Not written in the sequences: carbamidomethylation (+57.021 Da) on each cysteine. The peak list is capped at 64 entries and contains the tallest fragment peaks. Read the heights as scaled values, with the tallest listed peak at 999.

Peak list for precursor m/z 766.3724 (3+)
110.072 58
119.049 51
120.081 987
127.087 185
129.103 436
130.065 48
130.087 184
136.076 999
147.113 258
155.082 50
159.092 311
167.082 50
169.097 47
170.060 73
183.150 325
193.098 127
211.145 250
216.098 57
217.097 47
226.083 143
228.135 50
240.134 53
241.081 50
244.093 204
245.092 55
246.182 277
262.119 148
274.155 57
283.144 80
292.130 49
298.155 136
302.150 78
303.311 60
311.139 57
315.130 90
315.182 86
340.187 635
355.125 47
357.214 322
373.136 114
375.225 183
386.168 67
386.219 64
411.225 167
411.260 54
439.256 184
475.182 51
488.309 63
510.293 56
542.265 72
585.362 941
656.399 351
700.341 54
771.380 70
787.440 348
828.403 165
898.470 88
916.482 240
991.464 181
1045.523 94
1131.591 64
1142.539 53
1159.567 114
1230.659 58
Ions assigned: 147.11 is y(1) | 246.18 is y(2) | 375.23 is y(3) | 488.31 is y(4) | 585.36 is y(5) | 656.40 is y(6) | 787.44 is y(7) | 916.48 is y(8) | 1045.52 is y(9) | 1159.57 is y(10) | 315.18 is b(2) | 386.22 is b(3) | 700.34 is b(6) | 771.38 is b(7) | 828.40 is b(8) | 991.46 is b(9) | 129.10 is y(1)-18 | 130.09 is y(1)-17 | 357.21 is y(3)-18 | 898.47 is y(8)-18 | 1142.54 is y(10)-17 | 298.16 is b(2)-17 | 169.10 is int. AP | 183.15 is int. PI-28 | 211.15 is int. PI | 216.10 is int. NE-28 | 226.08 is int. NE-18 | 244.09 is int. NE | 262.12 is int. FN | 283.14 is int. YF-28 | 292.13 is int. AGY | 311.14 is int. YF | 315.13 is int. ANE | 340.19 is int. PIE | 355.13 is int. NEE-18 | 373.14 is int. NEE | 386.17 is int. AANE | 411.23 is int. APIE | 439.26 is int. PIEV | 120.08 is immonium F | 136.08 is immonium Y | 159.09 is immonium W
Candidate sequences:
1. WKAANEAGYFNEEMAPIEVK (0.99)
PTMs: none
Molecular formula: C104H153N25O32S
Monoisotopic mass: 2296.0834 Da
Share of listed intensity explained: 87%
Bond coverage: 16 of 19
Protein match: 3-ketoacyl-CoA thiolase, mitochondrial (Acaa2, Q8BWT1)
Location: 190-209
Species: Mus musculus
Residues whose order the peaks leave open: W1-K2, A4-E6

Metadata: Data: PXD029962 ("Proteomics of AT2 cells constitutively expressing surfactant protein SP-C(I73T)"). Species of origin: Mus musculus. Conditions of this sample: strain: C57BL/6J; material: isolated lung alveolar type 2 cells; genotype: Sftpc I73T knock-in with Emc3 deletion in AT2 cells (I73T/CreERT;Emc3 flox/flox). Cleaved with trypsin. The instrument was Q Exactive HF, and the fragmentation method was HCD.